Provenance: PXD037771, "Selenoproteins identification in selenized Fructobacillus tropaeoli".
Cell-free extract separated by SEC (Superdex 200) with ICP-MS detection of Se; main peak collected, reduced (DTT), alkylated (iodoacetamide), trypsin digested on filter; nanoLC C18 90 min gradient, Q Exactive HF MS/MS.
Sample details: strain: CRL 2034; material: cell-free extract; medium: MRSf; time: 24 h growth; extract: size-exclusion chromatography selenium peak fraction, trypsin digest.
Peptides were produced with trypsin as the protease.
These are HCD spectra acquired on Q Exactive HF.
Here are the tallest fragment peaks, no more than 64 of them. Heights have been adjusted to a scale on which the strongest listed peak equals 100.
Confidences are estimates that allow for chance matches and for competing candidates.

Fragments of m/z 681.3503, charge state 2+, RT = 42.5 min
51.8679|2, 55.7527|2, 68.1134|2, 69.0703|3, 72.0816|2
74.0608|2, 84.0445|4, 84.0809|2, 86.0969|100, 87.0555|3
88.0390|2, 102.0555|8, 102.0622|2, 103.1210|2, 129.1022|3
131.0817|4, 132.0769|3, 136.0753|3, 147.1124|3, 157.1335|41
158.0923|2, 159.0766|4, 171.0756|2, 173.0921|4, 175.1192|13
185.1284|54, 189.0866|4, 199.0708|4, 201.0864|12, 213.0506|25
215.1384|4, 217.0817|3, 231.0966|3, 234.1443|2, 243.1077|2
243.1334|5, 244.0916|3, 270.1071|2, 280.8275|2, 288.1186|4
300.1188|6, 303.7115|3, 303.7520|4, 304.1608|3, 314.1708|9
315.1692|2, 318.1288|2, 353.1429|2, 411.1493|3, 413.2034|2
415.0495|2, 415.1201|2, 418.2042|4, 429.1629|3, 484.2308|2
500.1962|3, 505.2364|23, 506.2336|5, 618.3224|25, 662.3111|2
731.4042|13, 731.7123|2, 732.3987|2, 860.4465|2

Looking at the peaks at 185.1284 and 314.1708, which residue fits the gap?
Delta = 129.0424; match: glutamate (E) (residue mass 129.0426).

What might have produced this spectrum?
IAESTEIISNER
Probability correct: 0.99

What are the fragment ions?
  175.12 y1
  304.16 y2
  418.20 y3
  505.24 y4
  618.32 y5
  731.40 y6
  860.45 y7
  185.13 b2
  314.17 b3
  158.09 y1-17
  157.13 a2
  171.08 int ST-18
  173.09 int AE-28
  189.09 int ST
  199.07 int ES-18
  201.09 int AE
  215.14 int EI-28
  217.08 int ES
  231.10 int TE
  243.13 int EI
  244.09 int NE
  270.11 int AES-18
  288.12 int AES
  300.12 int EST-18
  318.13 int EST
  74.06 Imm-T
  84.04 Imm-E-18
  86.10 Imm-L/I
  87.06 Imm-N
  102.06 Imm-E

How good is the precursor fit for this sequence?
Using the theoretical m/z of 681.3490, one obtains an error of +1.9 ppm.

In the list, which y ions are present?
y1, y2, y3, y4, y5, y6 and y7.

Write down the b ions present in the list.
b2 and b3.

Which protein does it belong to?
histidine kinase (FTRO_0080280, A0A3F3H4P3), residues 257 to 268.